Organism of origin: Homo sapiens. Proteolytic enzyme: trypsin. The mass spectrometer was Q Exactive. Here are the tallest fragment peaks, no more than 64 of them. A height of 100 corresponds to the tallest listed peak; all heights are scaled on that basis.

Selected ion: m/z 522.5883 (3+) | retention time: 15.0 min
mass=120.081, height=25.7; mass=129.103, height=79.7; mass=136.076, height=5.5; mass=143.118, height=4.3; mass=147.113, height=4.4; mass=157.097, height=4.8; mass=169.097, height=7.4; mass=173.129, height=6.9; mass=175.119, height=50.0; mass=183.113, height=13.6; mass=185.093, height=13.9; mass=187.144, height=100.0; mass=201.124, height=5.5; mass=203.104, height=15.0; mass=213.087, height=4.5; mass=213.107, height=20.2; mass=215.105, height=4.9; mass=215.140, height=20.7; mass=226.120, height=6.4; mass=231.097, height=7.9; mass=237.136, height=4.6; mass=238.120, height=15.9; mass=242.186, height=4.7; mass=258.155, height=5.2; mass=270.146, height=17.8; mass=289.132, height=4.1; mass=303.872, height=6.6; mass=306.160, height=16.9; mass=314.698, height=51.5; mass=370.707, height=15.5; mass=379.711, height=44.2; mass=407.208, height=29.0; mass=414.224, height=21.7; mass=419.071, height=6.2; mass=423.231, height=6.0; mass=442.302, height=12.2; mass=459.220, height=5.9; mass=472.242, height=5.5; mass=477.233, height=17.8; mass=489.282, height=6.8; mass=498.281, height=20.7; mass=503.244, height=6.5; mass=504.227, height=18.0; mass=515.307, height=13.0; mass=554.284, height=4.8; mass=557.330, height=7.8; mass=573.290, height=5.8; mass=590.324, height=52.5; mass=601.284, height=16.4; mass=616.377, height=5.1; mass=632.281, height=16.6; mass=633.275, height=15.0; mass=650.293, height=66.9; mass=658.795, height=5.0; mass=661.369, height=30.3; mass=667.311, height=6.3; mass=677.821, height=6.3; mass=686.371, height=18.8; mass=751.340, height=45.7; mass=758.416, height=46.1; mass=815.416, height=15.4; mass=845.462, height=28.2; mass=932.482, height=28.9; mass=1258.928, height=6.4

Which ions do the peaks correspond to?
  175.119 y1
  187.144 a2
  215.140 b2
  289.132 y2-NH3
  306.160 y2
  407.208 y3
  442.302 b4
  472.242 int. KVDE
  503.244 y4-H2O
  504.227 y4-NH3
  557.330 b5
  632.281 y5-H2O
  650.293 y5
  667.311 y11-H2O++
  686.371 b6
  751.340 y6
  815.416 b7

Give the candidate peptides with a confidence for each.
TLKVDEETENTMR [99%]
Looks chimeric with: LSSPATLNSR [z=2] - b2 201.124, y4 489.282, y5 590.324, y7 758.416, y9 932.482